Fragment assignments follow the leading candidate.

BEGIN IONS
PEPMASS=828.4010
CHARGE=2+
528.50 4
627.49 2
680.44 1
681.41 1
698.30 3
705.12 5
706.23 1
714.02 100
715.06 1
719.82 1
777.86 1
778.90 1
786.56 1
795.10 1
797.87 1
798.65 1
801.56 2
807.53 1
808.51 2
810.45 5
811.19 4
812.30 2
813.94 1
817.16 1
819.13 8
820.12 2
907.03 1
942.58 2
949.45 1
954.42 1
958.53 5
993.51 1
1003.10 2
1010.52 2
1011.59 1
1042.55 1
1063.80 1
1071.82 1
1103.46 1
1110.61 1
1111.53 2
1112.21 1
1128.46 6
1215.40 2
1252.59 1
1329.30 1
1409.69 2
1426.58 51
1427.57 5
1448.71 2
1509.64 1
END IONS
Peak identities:
958.53,y7
1426.58,y12
698.30,b7
810.45,y6-NH3
811.19,b8-H2O
714.02,y12^2+ or y5
1427.57,y12 M+1
Likeliest peptide: TQPNSGIMLWSMYK, 99%
Modifications: none
Formula: C74H114N18O21S2
Mass error: +1.6 ppm
Matched intensity: 69%
Observed mass: 1654.787 Da

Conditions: The study's record names Bathymodiolus thermophilus and Bathymodiolus azoricus. The proteins had been digested by trypsin. The fragment scans are low resolution (about ±0.5 m/z).